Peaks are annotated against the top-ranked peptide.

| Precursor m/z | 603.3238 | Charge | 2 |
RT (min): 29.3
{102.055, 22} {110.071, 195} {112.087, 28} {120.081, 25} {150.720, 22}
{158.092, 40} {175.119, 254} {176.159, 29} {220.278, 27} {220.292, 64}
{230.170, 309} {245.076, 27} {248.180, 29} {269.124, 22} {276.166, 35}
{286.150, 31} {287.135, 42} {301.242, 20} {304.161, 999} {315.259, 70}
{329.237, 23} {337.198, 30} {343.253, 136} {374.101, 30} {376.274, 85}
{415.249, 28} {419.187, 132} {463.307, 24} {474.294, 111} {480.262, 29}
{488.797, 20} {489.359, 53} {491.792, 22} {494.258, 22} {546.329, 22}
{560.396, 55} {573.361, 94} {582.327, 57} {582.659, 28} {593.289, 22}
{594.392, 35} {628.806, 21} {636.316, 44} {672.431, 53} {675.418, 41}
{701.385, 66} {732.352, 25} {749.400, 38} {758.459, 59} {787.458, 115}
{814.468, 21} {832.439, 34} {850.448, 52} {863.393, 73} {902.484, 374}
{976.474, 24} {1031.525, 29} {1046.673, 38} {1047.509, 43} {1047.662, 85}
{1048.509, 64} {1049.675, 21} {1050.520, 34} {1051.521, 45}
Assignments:
m/z 175.119: y1
m/z 304.161: y2
m/z 419.187: y3
m/z 732.352: y6
m/z 863.393: y7
m/z 343.253: b1
m/z 474.294: b2
m/z 573.361: b3
m/z 672.431: b4
m/z 787.458: b5
m/z 902.484: b6
m/z 1031.525: b7
m/z 158.092: y1-NH3
m/z 286.150: y2-H2O
m/z 287.135: y2-NH3
m/z 315.259: a1
m/z 245.076: internal-DE
m/z 102.055: imm(E)
m/z 112.087: imm(R-NH3)
m/z 230.170: cleaved tag
Proposed sequence: (tmt)-IMVVDDER
Conf.: 0.99
Modified residues: a TMT 6/10/11-plex tag on the N-terminus
Matched intensity: 62%
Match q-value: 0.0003
Protein's organism: Oceanidesulfovibrio marinus
Stretches of unproven order: none
Likely co-fragmented peptide: (tmt)-YENLTHM(ox)DALK(tmt) (3+), giving y1 376.274, y2 489.359, y3 560.396, b3 636.316, y4 675.418, b4 749.400, b5 850.448

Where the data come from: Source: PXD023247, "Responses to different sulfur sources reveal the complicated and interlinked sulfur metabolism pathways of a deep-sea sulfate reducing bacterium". Sample organism: Oceanidesulfovibrio marinus. Conditions of this sample: run type: fraction series; strain: CS1; material: cells. Proteolysis was carried out with trypsin. Acquired on Q Exactive Plus with HCD.